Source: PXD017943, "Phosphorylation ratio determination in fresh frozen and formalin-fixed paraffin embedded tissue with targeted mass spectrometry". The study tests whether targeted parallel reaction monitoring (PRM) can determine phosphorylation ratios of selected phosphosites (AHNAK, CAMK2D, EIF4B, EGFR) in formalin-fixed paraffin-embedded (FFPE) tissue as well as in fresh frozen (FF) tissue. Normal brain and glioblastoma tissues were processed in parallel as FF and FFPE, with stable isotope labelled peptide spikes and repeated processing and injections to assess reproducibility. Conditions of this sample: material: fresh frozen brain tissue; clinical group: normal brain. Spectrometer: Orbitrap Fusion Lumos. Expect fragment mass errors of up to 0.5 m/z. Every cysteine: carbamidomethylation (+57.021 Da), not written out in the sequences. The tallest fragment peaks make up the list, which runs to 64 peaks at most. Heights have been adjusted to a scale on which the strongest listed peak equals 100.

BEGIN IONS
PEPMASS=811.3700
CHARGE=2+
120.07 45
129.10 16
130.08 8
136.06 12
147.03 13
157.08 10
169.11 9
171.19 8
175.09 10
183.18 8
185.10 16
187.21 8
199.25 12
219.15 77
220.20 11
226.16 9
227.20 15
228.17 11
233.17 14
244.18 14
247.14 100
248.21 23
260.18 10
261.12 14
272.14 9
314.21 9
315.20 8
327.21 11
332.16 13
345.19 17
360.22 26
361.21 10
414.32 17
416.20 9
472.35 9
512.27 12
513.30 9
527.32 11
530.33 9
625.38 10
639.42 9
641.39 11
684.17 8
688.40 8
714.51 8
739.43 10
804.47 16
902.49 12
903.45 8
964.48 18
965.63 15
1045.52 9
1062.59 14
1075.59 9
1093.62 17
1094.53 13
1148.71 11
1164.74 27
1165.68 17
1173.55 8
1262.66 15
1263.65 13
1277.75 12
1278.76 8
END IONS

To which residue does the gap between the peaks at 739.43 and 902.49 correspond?
Subtraction gives 163.06, which matches the residue mass of tyrosine (Y) (163.06).

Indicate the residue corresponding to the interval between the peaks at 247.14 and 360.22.
The spacing of 113.08 matches leucine or isoleucine (L/I), whose residue mass is 113.08.

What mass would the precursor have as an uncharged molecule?
A neutral mass of 1620.725 Da follows from (m/z − 1.00728) × 2.

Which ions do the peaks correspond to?
| m/z | ion |
|---|---|
| 147.03 | y1 |
| 345.19 | y3 |
| 512.27 | y4 |
| 625.38 | y5 |
| 739.43 | y6 |
| 902.49 | y7 |
| 1062.59 | y8 |
| 1262.66 | y10 |
| 688.40 | y11^2 |
| 247.14 | b2 |
| 360.22 | b3 |
| 129.10 | y1-H2O |
| 327.21 | y3-H2O |
| 414.32 | y4-H3PO4 |
| 527.32 | y5-H3PO4 |
| 641.39 | y6-H3PO4 |
| 804.47 | y7-H3PO4 |
| 964.48 | y8-H3PO4 |
| 1173.55 | y9-H2O |
| 219.15 | a2 |
| 332.16 | a3 |
| 1093.62 | y9-H3PO4 or b9-NH3 |
| 1277.75 | y11-H3PO4 or b10 |
| 120.07 | F immonium |
| 136.06 | Y immonium |
| 903.45 | y7 M+1 |
| 1263.65 | y10 M+1 |

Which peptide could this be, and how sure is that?
VFLAECYNLS[+79.9663]PTK
Estimated probability: 98%
Other contenders: none in contention

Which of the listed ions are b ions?
b2 and b3.

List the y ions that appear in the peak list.
y1, y3, y4, y5, y6, y7, y8, y10 and y11.

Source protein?
NT-3 growth factor receptor (NTRK3, Q16288), residues 552 to 564.